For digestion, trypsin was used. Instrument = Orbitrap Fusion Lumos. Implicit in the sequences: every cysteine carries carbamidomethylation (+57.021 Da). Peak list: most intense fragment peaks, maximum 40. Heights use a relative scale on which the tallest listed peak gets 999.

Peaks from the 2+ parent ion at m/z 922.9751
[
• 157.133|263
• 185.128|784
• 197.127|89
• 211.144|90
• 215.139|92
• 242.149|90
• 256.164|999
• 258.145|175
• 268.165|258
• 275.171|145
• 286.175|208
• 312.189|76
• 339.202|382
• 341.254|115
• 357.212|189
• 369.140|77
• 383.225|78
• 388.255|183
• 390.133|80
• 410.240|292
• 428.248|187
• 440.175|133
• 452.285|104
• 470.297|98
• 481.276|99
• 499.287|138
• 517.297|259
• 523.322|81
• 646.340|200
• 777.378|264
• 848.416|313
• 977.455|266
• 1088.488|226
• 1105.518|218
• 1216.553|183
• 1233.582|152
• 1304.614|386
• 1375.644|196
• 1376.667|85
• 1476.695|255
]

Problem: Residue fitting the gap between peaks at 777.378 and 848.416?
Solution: It works out to 71.038, which fits alanine (A) (residue mass 71.037).

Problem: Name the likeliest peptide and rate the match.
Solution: LAALTAAQQEAMEELQK
Confidence in the match: 0.99

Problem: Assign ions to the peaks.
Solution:
m/z 256.164: b3
m/z 185.128: b2
m/z 1304.614: y11
m/z 848.416: y7
m/z 977.455: y8
m/z 777.378: y6
m/z 157.133: a2
m/z 517.297: y4
m/z 268.165: int. ALT-18
m/z 1476.695: y13
m/z 1088.488: y9-17
m/z 1105.518: y9
m/z 286.175: int. ALT
m/z 646.340: y5
m/z 1375.644: y12
m/z 357.212: int. AALT
m/z 388.255: y3
m/z 1216.553: y10-17
m/z 258.145: y2-17
m/z 1233.582: y10
m/z 275.171: y2
m/z 499.287: y4-18
m/z 452.285: b5-18
m/z 470.297: b5
m/z 215.139: int. LT
m/z 242.149: int. LQ
m/z 197.127: int. LT-18
m/z 523.322: b6-18
m/z 390.133: int. MEE

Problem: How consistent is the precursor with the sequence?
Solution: By calculation the m/z is 922.9748, which means an error of +0.4 ppm.

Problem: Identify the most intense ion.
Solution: The ion at m/z 256.164 is b3, corresponding to the first 3 residues (LAA), charge 1+.

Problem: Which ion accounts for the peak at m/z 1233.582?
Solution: The peak at m/z 1233.582 is y10: the last 10 residues (QQEAMEELQK), charge 1+.

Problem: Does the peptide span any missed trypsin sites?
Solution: No, none.